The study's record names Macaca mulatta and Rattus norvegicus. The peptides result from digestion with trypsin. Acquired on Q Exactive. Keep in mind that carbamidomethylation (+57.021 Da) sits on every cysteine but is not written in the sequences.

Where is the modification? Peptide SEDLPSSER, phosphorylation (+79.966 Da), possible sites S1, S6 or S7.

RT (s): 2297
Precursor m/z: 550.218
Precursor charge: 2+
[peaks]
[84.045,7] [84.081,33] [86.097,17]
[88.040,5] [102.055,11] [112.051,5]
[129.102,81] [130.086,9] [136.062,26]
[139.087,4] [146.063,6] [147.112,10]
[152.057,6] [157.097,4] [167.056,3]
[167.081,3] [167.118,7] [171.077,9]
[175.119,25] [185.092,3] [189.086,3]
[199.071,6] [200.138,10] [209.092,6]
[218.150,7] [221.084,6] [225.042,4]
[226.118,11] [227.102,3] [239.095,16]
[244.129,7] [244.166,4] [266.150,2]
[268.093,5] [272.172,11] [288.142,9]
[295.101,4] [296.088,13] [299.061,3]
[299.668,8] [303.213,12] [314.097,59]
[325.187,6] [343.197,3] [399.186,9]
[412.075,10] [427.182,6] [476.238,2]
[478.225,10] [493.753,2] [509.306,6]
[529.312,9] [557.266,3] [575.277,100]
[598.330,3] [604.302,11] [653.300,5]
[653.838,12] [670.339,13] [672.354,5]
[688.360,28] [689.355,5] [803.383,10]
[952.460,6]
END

b3 at 412.075, y5 at 575.277 and y6 at 688.360 can be matched with the modification on S1, but not with it on S6. Evidence: b3 at 412.075, y5 at 575.277 and y6 at 688.360. Fits S1. Does not fit S7. The modification sits at S1, so the peptide is S(ph)EDLPSSER.

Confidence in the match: 99%
Assigned peaks:
84.045,imm. E-H2O
86.097,imm. L/I
88.040,imm. D
102.055,imm. E
175.119,y1
199.071,b2-H3PO4
288.142,y5²⁺
314.097,b3-H3PO4
412.075,b3
427.182,b4-H3PO4
478.225,y4
557.266,y5-H2O
575.277,y5
688.360,y6
803.383,y7